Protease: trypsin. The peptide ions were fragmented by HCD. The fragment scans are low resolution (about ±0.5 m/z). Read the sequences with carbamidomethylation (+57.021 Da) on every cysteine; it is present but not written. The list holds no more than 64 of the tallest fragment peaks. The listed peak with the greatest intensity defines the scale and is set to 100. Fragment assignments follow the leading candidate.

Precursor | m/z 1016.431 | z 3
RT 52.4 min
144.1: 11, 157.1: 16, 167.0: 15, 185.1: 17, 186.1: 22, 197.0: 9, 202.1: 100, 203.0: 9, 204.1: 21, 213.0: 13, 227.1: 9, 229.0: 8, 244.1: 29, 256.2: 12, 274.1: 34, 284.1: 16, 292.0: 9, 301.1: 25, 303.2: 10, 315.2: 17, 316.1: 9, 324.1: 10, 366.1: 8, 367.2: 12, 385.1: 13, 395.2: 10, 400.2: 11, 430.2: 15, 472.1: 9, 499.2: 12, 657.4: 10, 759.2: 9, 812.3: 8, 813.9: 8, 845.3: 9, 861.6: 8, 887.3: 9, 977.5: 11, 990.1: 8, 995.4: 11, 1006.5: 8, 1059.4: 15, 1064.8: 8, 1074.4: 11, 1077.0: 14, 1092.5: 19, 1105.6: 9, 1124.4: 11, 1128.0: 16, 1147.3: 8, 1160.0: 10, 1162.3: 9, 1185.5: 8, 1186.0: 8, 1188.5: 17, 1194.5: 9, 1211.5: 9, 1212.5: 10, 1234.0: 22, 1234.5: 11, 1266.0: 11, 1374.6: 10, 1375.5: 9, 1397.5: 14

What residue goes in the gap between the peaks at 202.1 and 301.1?
The gap equals 99.0 and corresponds to valine (V), which has a residue mass of 99.1.

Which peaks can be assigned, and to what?
244.1  y2 +PK
315.2  y3 +A
1059.4  y9
1188.5  y10 +E
813.9  y14++
887.3  y15++ +F
1074.4  y18++ +EED
1124.4  y19++ +T
1160.0  y20++ +A
812.3  y21+++ +D
1266.0  y22++ +P
202.1  b2 +SN
301.1  b3 +V
995.4  b18++
227.1  y2-NH3
499.2  b5-H2O
284.1  b3-NH3 or y5++
430.2  y4 or b4

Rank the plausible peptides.
- SNVESPDATEEDFTSHIESEEM[Oxidation]HDAPK 95%

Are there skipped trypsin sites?
It has none.